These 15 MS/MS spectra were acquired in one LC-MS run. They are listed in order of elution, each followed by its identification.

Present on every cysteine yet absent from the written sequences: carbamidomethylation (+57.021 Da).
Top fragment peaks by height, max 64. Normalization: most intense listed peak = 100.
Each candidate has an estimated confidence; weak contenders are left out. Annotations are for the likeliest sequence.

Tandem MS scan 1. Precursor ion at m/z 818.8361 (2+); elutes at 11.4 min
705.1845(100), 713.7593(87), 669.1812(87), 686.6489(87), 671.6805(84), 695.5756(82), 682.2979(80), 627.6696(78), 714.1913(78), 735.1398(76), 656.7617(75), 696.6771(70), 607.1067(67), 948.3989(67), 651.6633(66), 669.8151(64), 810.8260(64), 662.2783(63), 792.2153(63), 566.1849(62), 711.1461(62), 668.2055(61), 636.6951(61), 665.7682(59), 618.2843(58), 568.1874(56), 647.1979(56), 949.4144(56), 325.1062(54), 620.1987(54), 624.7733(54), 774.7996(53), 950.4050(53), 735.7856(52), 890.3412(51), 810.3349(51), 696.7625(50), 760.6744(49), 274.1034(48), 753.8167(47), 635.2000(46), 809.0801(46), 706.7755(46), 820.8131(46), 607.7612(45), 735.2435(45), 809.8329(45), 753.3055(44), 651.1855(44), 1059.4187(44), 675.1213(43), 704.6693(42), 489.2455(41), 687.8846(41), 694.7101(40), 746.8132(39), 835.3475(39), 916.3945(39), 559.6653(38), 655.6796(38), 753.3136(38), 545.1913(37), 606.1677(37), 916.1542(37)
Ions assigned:
274.1034  b(3)
489.2455  y(4)
618.2843  y(5)
682.2979  y(12)++
746.8132  y(13)++
809.8329  p-H2O++
810.3349  p-NH3++
890.3412  b(9)
948.3989  y(8)
Putative IDs:
1) SGESNDVNSEENNKN	probable
PTMs: none
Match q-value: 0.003
Protein: Rad50/SbcC-type AAA domain-containing protein (NEF87_000224, A0ABY6HMY2)
Protein positions: 666-680
Observed mass: 1635.658 Da

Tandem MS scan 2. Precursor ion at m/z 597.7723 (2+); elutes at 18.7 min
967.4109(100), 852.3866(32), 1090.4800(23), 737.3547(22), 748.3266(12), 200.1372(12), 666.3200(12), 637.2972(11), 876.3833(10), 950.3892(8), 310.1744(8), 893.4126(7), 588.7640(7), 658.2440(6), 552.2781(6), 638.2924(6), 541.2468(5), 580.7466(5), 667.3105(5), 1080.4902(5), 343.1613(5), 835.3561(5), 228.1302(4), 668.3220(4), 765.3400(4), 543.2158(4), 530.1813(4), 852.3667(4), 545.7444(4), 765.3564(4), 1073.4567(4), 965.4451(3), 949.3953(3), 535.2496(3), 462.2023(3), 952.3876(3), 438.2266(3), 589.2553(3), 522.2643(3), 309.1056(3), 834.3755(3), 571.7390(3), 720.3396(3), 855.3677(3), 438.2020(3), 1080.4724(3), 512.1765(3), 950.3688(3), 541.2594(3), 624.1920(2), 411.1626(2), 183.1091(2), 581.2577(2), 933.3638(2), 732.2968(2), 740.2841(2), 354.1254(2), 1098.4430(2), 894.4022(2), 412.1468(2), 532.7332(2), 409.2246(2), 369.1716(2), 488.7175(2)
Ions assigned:
200.1372  a(2)
228.1302  b(2)
310.1744  y(2)
343.1613  b(3)
438.2266  y(3)
535.2496  y(4)-NH3
552.2781  y(4)
588.7640  p-H2O++
589.2553  p-NH3++
666.3200  y(5)
720.3396  y(6)-NH3
737.3547  y(6)
740.2841  b(7)-NH3
834.3755  y(7)-H2O
835.3561  y(7)-NH3
852.3866  y(7)
949.3953  y(8)-H2O
950.3892  y(8)-NH3
967.4109  y(8)
1080.4902  y(9)
Putative IDs:
1) NLDDANNQYK	secure
PTMs: none
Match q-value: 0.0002
Protein: Dihydromethanophenazine:CoB--CoM heterodisulfide reductase subunit D (NEF87_004857, A0ABY6HYH4)
Protein positions: 414-423
Observed mass: 1193.530 Da

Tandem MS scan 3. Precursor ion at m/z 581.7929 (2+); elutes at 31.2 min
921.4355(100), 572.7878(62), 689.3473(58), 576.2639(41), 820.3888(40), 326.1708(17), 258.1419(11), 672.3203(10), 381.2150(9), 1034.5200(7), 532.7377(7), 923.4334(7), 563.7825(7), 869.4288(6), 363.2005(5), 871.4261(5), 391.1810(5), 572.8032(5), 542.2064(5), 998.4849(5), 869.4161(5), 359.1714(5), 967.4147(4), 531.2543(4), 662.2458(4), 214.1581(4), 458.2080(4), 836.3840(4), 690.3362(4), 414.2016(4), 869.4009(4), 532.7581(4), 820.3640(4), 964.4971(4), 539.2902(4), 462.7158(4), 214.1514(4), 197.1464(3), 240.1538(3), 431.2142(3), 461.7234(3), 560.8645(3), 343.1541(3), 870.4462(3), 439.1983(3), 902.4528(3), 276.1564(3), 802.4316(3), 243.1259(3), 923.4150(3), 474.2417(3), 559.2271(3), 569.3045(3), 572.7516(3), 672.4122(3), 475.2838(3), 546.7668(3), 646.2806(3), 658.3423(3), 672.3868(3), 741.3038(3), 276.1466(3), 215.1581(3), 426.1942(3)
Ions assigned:
214.1581  a(2)
258.1419  y(2)-H2O
276.1564  y(2)
326.1708  b(3)-NH3
391.1810  y(3)
414.2016  int LNAD
474.2417  b(4)
572.7878  p-H2O++
576.2639  y(5)
672.3203  y(6)-NH3
689.3473  y(6)
820.3888  y(7)
869.4161  b(8)-H2O
921.4355  y(8)
1034.5200  y(9)
Putative IDs:
1) QITMLNADEK	secure
PTMs: none
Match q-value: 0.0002
Protein: Uncharacterized protein (NEF87_002732, A0ABY6HVR2)
Protein positions: 120-129
Observed mass: 1161.571 Da

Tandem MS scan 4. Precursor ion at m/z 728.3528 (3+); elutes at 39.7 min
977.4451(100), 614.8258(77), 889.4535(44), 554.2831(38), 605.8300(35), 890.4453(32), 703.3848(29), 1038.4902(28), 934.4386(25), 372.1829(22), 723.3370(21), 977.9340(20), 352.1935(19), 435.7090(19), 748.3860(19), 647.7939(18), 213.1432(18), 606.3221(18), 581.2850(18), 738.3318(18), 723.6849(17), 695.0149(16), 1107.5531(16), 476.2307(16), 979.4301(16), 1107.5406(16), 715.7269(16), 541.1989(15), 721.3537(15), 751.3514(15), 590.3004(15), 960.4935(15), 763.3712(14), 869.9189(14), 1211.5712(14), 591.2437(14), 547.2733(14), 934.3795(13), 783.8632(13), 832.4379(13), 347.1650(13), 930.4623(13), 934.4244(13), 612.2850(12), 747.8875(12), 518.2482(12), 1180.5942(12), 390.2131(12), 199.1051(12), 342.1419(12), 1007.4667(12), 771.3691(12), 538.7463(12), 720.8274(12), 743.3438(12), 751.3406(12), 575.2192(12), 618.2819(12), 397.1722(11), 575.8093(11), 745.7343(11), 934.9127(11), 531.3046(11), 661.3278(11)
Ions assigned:
352.1935  y(6)++
538.7463  b(10)++
554.2831  y(10)++
581.2850  y(11)-NH3++
612.2850  b(11)++
647.7939  b(12)++
703.3848  y(6)
832.4379  y(7)
889.4535  y(8)
934.4244  b(8)
960.4935  y(9)
977.4451  y(18)++
1107.5531  y(10)
Putative IDs:
1) TKSEEDLMAAFAGESQANRK	probable
PTMs: none
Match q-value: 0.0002
Protein: Rubrerythrin (NEF87_000310, A0ABY6HKI0)
Protein positions: 2-21
Observed mass: 2182.037 Da

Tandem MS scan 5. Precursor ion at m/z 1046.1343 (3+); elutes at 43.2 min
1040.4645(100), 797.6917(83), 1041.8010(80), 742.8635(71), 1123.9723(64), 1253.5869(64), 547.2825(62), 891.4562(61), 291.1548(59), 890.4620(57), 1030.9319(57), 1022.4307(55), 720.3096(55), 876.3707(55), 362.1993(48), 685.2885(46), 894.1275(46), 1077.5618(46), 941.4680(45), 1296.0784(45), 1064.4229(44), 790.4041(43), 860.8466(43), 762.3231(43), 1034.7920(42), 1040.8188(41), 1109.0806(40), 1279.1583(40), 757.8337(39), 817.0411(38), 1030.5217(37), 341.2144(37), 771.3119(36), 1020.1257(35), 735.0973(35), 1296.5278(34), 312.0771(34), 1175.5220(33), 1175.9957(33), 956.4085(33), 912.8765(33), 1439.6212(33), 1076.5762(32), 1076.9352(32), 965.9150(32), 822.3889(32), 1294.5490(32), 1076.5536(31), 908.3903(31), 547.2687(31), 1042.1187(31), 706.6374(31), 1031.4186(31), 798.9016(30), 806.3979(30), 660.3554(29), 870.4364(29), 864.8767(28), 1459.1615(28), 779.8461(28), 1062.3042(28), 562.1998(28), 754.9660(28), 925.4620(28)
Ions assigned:
362.1993  y(4)
547.2825  y(6)
562.1998  b(5)
660.3554  y(7)
720.3096  b(13)++
762.3231  b(14)-NH3++
890.4620  y(9)
912.8765  b(17)-H2O++
941.4680  y(19)++
956.4085  b(18)-H2O++
1022.4307  b(19)-NH3++
1030.9319  b(19)++
1040.4645  p-NH3+++
1076.5536  y(11)
1123.9723  b(21)++
1439.6212  b(13)
Putative IDs:
1) TCADNAPDHCIIATNTSSMSVTEIANASGK	probable
PTMs: only the fixed ones
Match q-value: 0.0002
Protein: Fatty acid oxidation complex subunit alpha (NEF87_005038, A0ABY6HZE6)
Protein positions: 105-134
Observed mass: 3135.381 Da

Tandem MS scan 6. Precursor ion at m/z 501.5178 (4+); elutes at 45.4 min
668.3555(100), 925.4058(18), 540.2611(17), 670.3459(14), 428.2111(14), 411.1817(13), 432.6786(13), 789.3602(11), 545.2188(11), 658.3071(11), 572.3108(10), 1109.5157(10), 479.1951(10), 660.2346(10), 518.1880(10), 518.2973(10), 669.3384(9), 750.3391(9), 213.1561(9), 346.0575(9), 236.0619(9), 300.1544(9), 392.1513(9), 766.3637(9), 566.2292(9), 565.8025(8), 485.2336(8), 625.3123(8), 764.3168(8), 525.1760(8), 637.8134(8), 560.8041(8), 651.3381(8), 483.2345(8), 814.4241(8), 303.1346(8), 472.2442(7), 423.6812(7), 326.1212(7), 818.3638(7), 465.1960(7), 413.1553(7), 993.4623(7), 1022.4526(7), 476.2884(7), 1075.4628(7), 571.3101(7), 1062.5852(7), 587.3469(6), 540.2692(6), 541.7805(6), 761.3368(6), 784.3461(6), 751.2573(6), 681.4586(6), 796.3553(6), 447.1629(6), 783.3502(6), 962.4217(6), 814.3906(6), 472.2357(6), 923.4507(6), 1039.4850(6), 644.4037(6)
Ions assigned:
300.1544  int GEI
411.1817  b(4)-NH3
428.2111  b(4)
472.2357  y(4)
485.2336  b(5)
571.3101  y(5)
651.3381  y(6)-NH3
668.3555  y(6)
923.4507  b(8)
1062.5852  y(10)-H2O
1109.5157  b(10)
Putative IDs:
1) ALNEGYFKGEIIPVMGHK	probable
PTMs: none
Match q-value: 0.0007
Protein: 3-ketoacyl-CoA thiolase (NEF87_001314, A0ABY6HRC0)
Protein positions: 206-223
Observed mass: 2002.042 Da

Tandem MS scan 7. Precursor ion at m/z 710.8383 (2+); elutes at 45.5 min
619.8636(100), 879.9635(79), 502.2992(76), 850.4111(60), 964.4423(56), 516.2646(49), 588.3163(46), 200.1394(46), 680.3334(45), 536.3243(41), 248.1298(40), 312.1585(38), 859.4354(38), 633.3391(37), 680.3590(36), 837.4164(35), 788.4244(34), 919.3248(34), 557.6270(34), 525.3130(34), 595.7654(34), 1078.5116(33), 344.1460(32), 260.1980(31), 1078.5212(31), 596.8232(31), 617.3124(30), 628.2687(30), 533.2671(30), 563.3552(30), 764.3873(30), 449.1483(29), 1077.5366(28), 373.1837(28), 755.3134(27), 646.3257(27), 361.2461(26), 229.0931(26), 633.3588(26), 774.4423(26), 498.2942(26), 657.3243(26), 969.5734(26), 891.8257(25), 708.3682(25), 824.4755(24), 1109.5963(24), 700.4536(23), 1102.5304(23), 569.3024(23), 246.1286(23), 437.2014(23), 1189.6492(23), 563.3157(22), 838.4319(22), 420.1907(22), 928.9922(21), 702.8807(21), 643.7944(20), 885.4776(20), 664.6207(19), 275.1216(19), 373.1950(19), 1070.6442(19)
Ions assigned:
344.1460  b(3)
373.1837  y(6)-NH3++
502.2992  y(4)
633.3391  y(5)
964.4423  y(8)
1077.5366  y(9)
Putative IDs:
1) VDELDSEMDVLR	probable
PTMs: none
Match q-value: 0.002
Protein: Zinc-ribbon domain-containing protein (NEF87_002746, A0ABY6HSR3)
Protein positions: 196-207
Observed mass: 1419.662 Da

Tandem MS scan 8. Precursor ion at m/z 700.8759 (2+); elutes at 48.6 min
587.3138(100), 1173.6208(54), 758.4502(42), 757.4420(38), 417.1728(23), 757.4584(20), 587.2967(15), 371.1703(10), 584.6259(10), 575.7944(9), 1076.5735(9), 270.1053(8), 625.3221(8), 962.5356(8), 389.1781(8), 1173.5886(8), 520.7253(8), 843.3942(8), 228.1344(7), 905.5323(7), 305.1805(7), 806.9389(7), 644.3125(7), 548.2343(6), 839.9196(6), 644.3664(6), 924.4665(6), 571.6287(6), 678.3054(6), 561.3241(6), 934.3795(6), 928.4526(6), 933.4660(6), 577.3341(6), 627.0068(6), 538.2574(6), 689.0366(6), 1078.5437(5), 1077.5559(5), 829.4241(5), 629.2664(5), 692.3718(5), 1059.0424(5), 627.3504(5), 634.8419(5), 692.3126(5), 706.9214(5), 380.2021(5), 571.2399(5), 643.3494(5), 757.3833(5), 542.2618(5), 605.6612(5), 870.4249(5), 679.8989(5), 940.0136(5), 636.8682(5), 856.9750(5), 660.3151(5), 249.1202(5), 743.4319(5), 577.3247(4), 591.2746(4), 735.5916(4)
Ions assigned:
228.1344  b(2)
561.3241  y(5)
587.3138  y(11)++
634.8419  y(12)-H2O++
644.3125  b(6)
692.3718  p-NH3++
757.4420  y(7)
1076.5735  y(10)
1173.6208  y(11)
Putative IDs:
1) NLPDGFPVTEIAK	probable
PTMs: none
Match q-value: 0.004
Protein: Transcription regulator TrmB N-terminal domain-containing protein (NEF87_000855, A0ABY6HMF9)
Protein positions: 555-567
Observed mass: 1399.737 Da

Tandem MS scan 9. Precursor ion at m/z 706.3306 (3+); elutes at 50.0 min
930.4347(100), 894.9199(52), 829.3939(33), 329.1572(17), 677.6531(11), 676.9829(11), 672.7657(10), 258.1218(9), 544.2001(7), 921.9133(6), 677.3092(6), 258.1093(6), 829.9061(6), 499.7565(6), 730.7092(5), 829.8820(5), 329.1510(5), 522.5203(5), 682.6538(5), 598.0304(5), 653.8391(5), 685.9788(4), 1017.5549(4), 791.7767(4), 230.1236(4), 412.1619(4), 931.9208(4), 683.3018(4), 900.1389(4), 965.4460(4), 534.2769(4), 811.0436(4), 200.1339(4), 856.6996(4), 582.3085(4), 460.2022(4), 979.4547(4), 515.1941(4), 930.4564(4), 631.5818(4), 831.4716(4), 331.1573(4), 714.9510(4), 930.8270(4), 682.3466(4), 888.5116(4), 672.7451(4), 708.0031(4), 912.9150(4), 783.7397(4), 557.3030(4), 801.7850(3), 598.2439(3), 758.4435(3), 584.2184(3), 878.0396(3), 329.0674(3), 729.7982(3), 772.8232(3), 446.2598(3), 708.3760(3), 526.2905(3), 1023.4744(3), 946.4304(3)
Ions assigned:
258.1218  b(2)
329.1572  b(3)
446.2598  y(4)
460.2022  b(4)
672.7657  b(12)++
682.6538  y(18)+++
829.3939  y(15)++
888.5116  y(8)
894.9199  y(16)++
921.9133  y(17)-NH3++
930.4347  y(17)++
1023.4744  y(18)++
Putative IDs:
1) AWAMGNSHDMQDLTLEIGK	probable
PTMs: none
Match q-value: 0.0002
Protein: FAD-binding PCMH-type domain-containing protein (NEF87_004856, A0ABY6I174)
Protein positions: 239-257
Observed mass: 2115.970 Da

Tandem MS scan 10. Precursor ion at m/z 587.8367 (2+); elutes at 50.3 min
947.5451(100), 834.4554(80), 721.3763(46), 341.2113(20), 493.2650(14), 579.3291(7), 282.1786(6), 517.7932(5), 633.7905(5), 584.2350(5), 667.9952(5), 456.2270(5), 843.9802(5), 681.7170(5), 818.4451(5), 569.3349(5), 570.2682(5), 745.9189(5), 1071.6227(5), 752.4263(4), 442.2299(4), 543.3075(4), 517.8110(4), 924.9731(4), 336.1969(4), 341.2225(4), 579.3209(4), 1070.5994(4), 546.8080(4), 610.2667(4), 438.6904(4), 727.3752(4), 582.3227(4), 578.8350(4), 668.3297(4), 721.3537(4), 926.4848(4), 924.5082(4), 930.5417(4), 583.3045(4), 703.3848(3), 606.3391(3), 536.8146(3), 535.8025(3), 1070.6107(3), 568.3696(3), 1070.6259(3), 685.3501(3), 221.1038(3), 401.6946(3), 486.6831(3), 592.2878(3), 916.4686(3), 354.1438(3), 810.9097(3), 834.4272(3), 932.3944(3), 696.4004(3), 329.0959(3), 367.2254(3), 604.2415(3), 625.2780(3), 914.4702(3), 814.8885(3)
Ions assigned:
341.2225  b(3)
493.2650  y(5)
569.3349  b(5)
578.8350  p-H2O++
579.3209  p-NH3++
606.3391  y(6)
721.3763  y(7)
834.4554  y(8)
924.5082  b(9)-NH3
947.5451  y(9)
Putative IDs:
1) NLLLDLTGTSK	secure
PTMs: none
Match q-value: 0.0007
Protein: phenylalanine--tRNA ligase (NEF87_002479, A0ABY6HRR2)
Protein positions: 230-240
Observed mass: 1173.659 Da

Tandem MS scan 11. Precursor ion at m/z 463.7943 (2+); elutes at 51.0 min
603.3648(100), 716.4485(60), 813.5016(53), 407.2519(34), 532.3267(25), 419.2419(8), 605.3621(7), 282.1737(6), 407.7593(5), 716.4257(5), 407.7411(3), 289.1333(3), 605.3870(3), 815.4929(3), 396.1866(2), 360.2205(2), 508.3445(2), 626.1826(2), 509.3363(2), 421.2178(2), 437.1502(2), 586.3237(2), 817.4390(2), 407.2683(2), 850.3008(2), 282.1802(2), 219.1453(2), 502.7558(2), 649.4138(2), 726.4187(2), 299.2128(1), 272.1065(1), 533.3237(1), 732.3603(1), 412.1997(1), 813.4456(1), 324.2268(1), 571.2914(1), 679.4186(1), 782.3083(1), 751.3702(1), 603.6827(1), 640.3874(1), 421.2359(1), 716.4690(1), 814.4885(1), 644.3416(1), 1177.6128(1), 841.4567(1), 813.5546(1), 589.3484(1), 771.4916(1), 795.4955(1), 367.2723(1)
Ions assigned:
282.1802  int PIA
289.1333  y(2)-NH3
324.2268  b(3)
407.2519  y(7)++
419.2419  y(3)
508.3445  b(5)
532.3267  y(4)
603.3648  y(5)
716.4485  y(6)
813.5016  y(7)
Putative IDs:
1) IPIAILMR	secure
PTMs: none
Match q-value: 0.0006
Protein: DNA-directed RNA polymerase subunit beta (NEF87_002137, A0ABY6HSL7)
Protein positions: 236-243
Observed mass: 925.574 Da

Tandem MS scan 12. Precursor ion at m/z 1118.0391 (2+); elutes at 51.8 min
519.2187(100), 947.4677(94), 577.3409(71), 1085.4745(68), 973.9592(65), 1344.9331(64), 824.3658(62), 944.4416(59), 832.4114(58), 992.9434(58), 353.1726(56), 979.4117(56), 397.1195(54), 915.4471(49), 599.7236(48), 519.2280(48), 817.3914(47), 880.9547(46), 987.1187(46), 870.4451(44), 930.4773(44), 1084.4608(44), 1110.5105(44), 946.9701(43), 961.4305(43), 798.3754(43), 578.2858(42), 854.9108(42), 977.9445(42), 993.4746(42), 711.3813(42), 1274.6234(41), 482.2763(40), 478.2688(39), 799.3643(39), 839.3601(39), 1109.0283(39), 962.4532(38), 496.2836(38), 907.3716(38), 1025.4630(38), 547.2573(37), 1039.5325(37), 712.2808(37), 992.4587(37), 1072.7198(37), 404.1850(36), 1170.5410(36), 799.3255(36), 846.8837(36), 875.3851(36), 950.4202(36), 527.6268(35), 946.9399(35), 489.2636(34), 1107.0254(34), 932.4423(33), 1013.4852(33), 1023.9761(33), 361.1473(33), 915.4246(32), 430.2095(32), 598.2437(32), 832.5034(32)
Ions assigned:
404.1850  b(4)
519.2187  b(5)
798.3754  b(8)-H2O
799.3643  b(8)-NH3
832.4114  y(8)
915.4471  b(9)
961.4305  y(9)
1109.0283  p-H2O++
1274.6234  b(12)
Putative IDs:
1) AFANDPSIVMLDEPTGDLDSK	probable
PTMs: none
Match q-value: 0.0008
Protein: Vitamin B12 import ATP-binding protein BtuD (NEF87_004160, A0ABY6HWG8)
Protein positions: 176-196
Observed mass: 2234.064 Da

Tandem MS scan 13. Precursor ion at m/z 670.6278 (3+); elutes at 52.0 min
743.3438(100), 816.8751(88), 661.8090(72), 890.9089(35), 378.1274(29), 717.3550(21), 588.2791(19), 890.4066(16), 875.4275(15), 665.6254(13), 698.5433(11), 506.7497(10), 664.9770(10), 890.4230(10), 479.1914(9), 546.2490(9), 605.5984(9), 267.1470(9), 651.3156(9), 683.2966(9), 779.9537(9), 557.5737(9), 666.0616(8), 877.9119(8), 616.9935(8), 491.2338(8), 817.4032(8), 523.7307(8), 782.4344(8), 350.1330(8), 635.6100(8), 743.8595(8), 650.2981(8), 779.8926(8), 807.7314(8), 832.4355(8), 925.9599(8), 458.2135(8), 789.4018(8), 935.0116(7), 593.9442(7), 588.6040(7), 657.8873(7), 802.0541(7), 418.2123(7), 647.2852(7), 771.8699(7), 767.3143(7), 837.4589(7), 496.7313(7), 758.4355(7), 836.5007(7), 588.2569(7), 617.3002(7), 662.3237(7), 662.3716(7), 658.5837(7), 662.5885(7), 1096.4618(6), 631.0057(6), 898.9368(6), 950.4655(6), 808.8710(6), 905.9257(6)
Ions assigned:
350.1330  a(3)
378.1274  b(3)
418.2123  y(3)
506.7497  y(9)++
588.2791  y(10)++
593.9442  y(14)+++
661.8090  y(11)++
717.3550  y(6)
743.3438  y(12)++
816.8751  y(13)++
875.4275  y(8)
890.4066  y(14)++
Putative IDs:
1) DDFFYFYHSAGELNER	secure
PTMs: none
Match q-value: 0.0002
Protein: Phosphoenolpyruvate carboxykinase [GTP] (pckG, A0ABY6HWC6)
Protein positions: 184-199
Observed mass: 2008.862 Da

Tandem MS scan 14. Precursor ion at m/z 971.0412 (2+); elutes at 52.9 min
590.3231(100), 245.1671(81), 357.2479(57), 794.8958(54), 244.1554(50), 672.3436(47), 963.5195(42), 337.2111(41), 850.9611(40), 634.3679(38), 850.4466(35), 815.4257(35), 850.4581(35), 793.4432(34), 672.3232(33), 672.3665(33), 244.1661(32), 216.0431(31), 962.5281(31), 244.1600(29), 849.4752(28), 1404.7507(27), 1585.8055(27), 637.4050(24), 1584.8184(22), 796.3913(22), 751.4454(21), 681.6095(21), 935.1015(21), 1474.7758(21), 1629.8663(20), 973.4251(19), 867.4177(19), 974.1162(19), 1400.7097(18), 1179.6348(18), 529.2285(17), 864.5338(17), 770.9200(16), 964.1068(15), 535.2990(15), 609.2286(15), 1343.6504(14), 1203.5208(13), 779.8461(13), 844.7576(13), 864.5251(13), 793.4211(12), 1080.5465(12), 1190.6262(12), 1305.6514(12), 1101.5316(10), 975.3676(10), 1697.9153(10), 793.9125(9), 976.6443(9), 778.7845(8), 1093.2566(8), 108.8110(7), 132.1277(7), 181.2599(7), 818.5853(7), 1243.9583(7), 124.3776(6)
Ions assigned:
244.1661  y(2)
357.2479  y(3)
590.3231  b(11)++
637.4050  b(6)
751.4454  b(7)
850.4466  y(15)++
864.5338  b(8)
962.5281  p-NH3++
1179.6348  b(11)
1190.6262  y(10)
1584.8184  b(14)
1697.9153  b(15)
Putative IDs:
1) KLAPQVNIEDAYEILPK	probable
PTMs: none
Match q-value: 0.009
Protein: Crotonobetainyl-CoA reductase (NEF87_003131, A0ABY6HW85)
Protein positions: 57-73
Observed mass: 1940.068 Da

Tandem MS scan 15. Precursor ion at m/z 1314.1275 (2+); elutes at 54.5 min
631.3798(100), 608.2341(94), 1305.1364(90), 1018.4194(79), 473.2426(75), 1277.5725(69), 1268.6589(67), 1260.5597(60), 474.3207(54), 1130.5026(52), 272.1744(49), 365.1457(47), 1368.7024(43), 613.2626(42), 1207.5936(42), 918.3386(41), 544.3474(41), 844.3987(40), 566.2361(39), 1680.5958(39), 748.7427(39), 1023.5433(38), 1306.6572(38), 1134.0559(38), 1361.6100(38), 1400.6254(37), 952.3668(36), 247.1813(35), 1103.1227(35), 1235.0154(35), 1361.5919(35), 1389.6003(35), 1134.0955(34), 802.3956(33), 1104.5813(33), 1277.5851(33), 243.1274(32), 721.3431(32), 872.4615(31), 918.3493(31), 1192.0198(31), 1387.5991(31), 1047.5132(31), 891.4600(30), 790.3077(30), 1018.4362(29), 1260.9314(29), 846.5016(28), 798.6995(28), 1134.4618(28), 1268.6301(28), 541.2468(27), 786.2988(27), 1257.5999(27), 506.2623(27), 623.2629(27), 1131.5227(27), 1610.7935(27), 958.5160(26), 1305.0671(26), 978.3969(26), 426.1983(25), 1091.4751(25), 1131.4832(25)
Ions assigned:
365.1457  b(3)
544.3474  y(5)
608.2341  b(6)-H2O
631.3798  y(6)
918.3493  b(8)
1104.5813  y(11)
1130.5026  b(10)
1368.7024  y(13)
Putative IDs:
1) NSYSSSYEVLETYSSDAISAQVVK	probable
PTMs: none
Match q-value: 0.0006
Protein: Carboxypeptidase regulatory-like domain-containing protein (NEF87_005053, A0ABY6HZG1)
Protein positions: 188-211
Observed mass: 2626.240 Da

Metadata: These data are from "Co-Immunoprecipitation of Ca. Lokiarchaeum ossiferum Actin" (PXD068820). The sample originates from Candidatus Lokiarchaeum ossiferum. Sample conditions: material: formaldehyde-crosslinked cell lysate; treatment: anti-Lokiactin antibody pull-down; extract: immunoprecipitation, on-bead digest. The protease here was trypsin. MS used: timsTOF HT.